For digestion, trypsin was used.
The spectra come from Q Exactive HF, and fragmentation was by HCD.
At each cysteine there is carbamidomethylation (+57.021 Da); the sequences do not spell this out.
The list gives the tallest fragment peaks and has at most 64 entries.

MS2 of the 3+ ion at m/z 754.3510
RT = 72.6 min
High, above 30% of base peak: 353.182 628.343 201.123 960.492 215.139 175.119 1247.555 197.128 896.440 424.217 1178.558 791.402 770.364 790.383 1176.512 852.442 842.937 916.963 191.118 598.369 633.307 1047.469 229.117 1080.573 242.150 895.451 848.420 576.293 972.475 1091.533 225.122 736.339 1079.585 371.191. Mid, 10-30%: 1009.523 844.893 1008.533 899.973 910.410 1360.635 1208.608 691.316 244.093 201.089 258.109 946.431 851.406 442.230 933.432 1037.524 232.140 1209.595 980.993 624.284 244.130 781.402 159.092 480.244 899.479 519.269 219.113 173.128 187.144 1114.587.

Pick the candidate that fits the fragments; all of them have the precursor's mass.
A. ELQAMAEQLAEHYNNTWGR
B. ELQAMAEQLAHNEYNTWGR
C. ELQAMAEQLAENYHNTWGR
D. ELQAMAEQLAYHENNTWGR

ELQAMAEQLAENYHNTWGR, candidate C. The b and y ions that match come to 13 for A, 12 for B, 15 for C and 12 for D.

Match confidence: high, 99%
Peaks accounted for:
  175.119 y1
  232.140 y2
  519.269 y4
  633.307 y5
  770.364 y6
  933.432 y7
  1047.469 y8
  1176.512 y9
  1247.555 y10
  624.284 y10^2
  1360.635 y11
  844.893 y14^2
  910.410 y15^2
  371.191 b3
  442.230 b4
  736.339 y12-NH3^2
  225.122 b2-H2O
  353.182 b3-H2O
  424.217 b4-H2O
  215.139 a2
  159.092 immonium W